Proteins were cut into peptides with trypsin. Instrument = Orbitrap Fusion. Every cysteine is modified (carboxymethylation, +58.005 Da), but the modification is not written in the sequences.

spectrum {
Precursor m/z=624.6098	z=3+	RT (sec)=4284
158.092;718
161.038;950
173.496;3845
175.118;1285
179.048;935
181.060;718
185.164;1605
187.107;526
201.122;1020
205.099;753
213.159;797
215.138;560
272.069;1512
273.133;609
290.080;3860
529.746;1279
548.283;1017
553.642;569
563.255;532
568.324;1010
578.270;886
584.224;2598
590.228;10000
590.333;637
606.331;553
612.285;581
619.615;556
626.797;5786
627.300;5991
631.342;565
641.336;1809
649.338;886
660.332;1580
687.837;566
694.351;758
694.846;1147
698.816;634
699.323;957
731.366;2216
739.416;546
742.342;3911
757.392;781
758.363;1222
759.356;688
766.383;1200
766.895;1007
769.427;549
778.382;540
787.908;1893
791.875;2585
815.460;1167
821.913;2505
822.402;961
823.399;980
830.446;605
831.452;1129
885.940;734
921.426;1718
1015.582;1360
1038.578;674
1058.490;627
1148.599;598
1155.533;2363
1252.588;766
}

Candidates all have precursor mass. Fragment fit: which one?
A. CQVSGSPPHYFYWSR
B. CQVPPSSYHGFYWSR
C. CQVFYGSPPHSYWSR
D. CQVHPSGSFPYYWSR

A fits best. How many b and y ions does each candidate match? 13 for A, 5 for B, 4 for C and 4 for D.

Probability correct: 99%
Peaks accounted for:
mz,ion
158.092,y1-17
175.118,y1
272.069,b2-18
290.080,b2
529.746,y7^2
578.270,y8^2
626.797,y9^2
627.300,y9^2 iso1
698.816,y11^2
699.323,y11^2 iso1
742.342,y12^2
758.363,y5
791.875,y13^2
921.426,y6
1058.490,y7
1155.533,y8
1252.588,y9